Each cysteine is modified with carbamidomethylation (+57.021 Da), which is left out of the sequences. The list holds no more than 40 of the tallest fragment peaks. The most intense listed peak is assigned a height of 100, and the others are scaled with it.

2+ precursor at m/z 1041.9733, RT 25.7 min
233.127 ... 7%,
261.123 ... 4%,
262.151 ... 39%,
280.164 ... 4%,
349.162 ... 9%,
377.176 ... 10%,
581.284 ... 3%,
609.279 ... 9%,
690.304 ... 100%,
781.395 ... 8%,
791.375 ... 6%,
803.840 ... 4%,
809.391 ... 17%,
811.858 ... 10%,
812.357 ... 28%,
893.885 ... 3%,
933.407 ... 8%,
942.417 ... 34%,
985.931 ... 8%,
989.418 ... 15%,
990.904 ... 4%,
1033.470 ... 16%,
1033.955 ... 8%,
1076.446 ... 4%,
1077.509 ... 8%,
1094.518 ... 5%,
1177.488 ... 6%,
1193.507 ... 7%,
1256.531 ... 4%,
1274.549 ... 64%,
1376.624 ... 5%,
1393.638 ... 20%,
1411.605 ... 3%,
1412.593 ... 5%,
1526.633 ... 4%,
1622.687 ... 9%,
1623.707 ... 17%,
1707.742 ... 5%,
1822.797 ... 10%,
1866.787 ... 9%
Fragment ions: 262.151 = y_2 | 377.176 = y_3 | 690.304 = y_6 | 989.418 = y_9 | 1076.446 = y_10 | 1177.488 = y_11 | 1274.549 = y_12 | 1411.605 = y_13 | 1622.687 = y_15 | 811.858 = y_15^2 | 809.391 = b_7 | 1094.518 = b_10 | 1393.638 = b_13 | 1256.531 = y_12-18 | 933.407 = y_17-17^2 | 280.164 = b_3-18 | 791.375 = b_7-18 | 1077.509 = b_10-17 | 1376.624 = b_13-17 | 781.395 = a_7 | 1033.470 = precursor-17^2 | 233.127 = int PY-28 | 261.123 = int PY | 349.162 = int PNH | 609.279 = int PYPNH
Possible identities:
- LSPYPNHPTSPSDPTDDSR: 99%
Precursor error: +1.4 ppm; Matched intensity: 72%; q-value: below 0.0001; Neutral mass: 2081.932 Da; Order taken from the database: L1-Y4, P5-N6, P11-D13, P14-D16, S18-R19

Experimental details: Sampled organism(s): Sordaria macrospora. Experimental condition: strain: R19027 (wild type); genotype: wild type; genome: PRJNA391581; material: mycelium; time: 7 days; medium: BMM liquid medium; method: trypsin digestion, pH 8. For digestion, trypsin was used.